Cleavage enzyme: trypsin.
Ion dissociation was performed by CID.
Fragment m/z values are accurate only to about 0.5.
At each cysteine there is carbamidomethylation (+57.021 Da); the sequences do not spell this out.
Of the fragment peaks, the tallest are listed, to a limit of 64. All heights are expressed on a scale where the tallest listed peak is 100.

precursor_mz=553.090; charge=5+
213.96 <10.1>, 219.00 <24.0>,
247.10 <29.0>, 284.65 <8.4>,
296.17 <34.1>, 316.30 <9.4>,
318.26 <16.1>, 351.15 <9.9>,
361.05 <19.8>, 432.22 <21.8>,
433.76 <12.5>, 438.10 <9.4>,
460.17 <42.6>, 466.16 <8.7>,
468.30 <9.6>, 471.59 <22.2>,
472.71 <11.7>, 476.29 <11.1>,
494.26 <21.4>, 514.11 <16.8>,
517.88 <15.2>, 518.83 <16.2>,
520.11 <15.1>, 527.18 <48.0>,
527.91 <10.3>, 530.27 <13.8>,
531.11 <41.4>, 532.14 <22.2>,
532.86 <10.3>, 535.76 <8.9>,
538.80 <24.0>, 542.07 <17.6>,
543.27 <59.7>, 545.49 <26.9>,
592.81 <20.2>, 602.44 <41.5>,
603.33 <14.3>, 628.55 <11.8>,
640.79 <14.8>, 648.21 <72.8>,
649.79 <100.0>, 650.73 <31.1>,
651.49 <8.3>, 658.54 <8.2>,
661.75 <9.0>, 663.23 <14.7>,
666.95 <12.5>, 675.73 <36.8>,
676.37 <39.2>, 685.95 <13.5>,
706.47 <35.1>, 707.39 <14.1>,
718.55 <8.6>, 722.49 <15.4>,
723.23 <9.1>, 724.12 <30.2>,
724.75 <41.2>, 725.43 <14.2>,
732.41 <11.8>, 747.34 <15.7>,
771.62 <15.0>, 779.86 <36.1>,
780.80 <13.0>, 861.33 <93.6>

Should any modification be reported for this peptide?
None.

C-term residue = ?
Lysine, symbol K.

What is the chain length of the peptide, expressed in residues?
22 amino acid residues.

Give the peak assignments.
649.79 y10 2+, 706.47 y11 2+, 779.86 y12 2+, 724.75 y17 3+, 476.29 b4, 296.17 b5 2+, 494.26 b8 2+, 602.44 b10 2+, 675.73 b11 2+, 732.41 b12 2+, 747.34 y6-NH3, 351.15 a3, 666.95 b11-H2O 2+ or b16 3+

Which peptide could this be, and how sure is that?
IHKPDPWLSEFLSQYRETHHIK
Confidence in the match: confident, 99%

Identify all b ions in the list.
b4, b5, b8, b10, b11 and b12.